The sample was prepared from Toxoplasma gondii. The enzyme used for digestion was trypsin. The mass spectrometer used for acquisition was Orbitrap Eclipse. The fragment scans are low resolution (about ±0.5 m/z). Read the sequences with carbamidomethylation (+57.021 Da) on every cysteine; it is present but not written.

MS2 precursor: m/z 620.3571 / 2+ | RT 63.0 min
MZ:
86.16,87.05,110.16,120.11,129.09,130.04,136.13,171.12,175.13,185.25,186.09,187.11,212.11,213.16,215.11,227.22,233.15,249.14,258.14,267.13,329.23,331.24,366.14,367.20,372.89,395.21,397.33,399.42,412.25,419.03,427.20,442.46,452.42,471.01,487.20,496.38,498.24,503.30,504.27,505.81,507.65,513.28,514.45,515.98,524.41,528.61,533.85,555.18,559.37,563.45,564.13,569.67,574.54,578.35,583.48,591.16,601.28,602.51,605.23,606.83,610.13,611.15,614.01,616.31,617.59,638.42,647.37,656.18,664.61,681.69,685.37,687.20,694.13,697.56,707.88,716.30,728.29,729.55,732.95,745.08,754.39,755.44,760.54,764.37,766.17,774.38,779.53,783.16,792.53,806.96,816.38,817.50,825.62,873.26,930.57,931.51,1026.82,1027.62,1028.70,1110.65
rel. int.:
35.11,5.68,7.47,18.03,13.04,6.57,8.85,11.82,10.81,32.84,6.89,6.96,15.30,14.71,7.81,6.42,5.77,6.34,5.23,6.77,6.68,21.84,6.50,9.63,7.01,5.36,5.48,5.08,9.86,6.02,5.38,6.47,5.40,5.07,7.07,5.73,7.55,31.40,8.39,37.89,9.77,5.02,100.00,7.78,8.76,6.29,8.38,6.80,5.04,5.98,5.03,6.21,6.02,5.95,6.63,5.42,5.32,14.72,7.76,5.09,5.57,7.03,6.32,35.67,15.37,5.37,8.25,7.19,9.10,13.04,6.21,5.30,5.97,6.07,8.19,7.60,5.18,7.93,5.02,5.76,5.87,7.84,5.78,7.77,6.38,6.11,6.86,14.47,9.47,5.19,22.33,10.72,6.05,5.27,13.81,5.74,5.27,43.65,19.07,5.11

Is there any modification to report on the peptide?
No reportable modification.

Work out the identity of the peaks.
{"y1": 175.13, "a2": 185.25, "b2": 213.16, "y2-NH3": 215.11, "y3": 331.24, "y5": 503.30, "y5 M+1": 504.27, "y10++": 514.45, "y6": 616.31, "y8": 816.38, "y8 M+1": 817.50, "y9": 930.57, "y9 M+1": 931.51, "y10": 1027.62, "y10 M+1": 1028.70}

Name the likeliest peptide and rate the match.
IVPNSLLGDVGR
Confidence: very strong
Other candidates: none found

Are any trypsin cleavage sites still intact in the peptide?
Missed sites: 0.

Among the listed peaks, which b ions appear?
b2.

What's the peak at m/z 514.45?
The annotation at m/z 514.45 is y10++, which stands for the last 10 residues (PNSLLGDVGR), charge 2+.

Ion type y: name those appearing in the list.
y1, y3, y5, y6, y8, y9 and y10.